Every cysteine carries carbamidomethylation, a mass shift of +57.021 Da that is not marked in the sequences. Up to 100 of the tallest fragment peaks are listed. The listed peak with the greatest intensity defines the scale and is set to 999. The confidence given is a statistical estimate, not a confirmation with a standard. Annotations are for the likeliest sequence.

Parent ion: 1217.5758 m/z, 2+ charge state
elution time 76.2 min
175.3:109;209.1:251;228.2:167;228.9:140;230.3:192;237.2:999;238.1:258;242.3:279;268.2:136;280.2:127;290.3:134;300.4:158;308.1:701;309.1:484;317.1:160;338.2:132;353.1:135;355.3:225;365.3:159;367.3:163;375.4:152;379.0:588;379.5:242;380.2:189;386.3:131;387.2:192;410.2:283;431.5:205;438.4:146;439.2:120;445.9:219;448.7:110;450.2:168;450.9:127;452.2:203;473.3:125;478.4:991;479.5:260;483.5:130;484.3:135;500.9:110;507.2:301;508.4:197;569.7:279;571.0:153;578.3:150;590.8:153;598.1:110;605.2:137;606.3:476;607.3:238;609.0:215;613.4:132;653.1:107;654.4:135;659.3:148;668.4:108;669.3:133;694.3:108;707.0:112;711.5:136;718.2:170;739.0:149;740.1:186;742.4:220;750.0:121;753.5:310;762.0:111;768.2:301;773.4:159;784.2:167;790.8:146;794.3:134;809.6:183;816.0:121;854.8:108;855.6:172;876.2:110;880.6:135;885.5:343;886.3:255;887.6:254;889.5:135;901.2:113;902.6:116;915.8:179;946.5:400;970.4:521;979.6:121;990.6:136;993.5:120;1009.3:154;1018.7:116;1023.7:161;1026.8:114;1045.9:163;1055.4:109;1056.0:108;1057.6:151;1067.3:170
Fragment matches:
175.3,y(1)
209.1,a(2)
237.2,b(2)
280.2,a(3)
290.3,y(2) or b(3)-18
308.1,b(3)
379.0,b(4)
450.2,a(5)
478.4,b(5)
479.5,b(5) M+1
578.3,a(6)
606.3,b(6)
607.3,b(6) M+1
668.4,y(5)
742.4,b(8)-18
1057.6,b(11)-18
Peptide call: VHAAVQPGSLDSESGIFACAFDR
Certainty: 0.99
Runners-up: -
Elemental formula: C105H160N30O35S | Mass error: -0.5 ppm | Explained intensity: 28% | Bonds covered: 7 of 22 | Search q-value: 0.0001 | Protein: Pleiotropic regulator 1 (Plrg1, Q922V4) | Order not fixed by the main ion series: V1-H2, P7-A18, C19-D22

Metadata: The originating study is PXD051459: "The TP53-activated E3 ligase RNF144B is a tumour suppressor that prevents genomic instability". Organism(s): Mus musculus. Recorded for this sample: material: oncogene-expressing (E1A, HRas G12V) mouse embryonic fibroblasts; genotype: Rnf144b knockdown (shRNA); medium: DMEM with 10% FBS. The digestion used trypsin. The instrument in this experiment was Orbitrap Eclipse; ions were fragmented by HCD. MS2 resolution: low (0.5 m/z tolerance).